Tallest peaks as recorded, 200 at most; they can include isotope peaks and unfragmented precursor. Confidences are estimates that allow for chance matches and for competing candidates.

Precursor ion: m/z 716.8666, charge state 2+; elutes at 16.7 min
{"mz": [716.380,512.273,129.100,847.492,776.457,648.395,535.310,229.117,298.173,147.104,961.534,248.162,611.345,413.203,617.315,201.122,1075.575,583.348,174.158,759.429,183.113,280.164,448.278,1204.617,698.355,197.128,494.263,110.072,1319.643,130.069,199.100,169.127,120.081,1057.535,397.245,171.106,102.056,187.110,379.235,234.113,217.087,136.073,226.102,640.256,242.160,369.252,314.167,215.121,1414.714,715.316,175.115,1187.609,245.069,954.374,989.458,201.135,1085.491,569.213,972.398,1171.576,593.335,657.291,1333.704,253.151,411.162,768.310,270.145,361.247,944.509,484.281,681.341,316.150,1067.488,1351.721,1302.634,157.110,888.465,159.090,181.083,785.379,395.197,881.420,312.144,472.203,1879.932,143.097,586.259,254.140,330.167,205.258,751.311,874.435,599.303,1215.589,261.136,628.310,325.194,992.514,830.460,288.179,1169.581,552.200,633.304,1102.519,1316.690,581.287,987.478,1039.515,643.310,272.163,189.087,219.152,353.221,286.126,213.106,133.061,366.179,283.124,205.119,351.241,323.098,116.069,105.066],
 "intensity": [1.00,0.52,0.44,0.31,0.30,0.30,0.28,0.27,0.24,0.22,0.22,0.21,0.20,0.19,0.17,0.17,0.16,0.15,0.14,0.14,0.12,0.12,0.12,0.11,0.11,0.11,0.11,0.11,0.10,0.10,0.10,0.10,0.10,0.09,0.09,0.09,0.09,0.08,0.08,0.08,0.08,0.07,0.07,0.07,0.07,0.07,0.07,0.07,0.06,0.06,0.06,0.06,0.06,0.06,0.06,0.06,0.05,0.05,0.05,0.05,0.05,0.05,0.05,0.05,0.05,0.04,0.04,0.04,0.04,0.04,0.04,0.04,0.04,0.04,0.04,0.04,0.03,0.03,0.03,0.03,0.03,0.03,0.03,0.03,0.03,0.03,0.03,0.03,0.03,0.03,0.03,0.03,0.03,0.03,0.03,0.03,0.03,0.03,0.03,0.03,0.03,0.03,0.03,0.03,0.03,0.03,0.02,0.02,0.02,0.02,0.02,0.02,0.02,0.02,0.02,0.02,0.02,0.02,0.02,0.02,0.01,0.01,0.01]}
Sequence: LDENNAQLSSITK [99%]
Modifications: none
Calculated monoisotopic mass: 1431.7205 Da
Precursor mass error: -1.3 ppm
Share of listed intensity explained: 31%
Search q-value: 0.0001
Measured neutral mass: 1431.719 Da
Stretches of unproven order: T12-K13
What each peak is:
y2: 248.16
y3: 361.25
y4: 448.28
y5: 535.31
y6: 648.40
y7: 776.46
y8: 847.49
y9: 961.53
y10: 1075.58
y11: 1204.62
y12: 1319.64
b2: 229.12
b4: 472.20
b5: 586.26
b6: 657.29
y7-17: 759.43
y8-17: 830.46
y9-17: 944.51
y11-17: 1187.61
y12-17: 1302.63
b5-17: 569.21
b6-17: 640.26
b7-17: 768.31
a2: 201.12
a3: 330.17
immonium E: 102.06

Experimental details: Digestion of the proteins employed trypsin.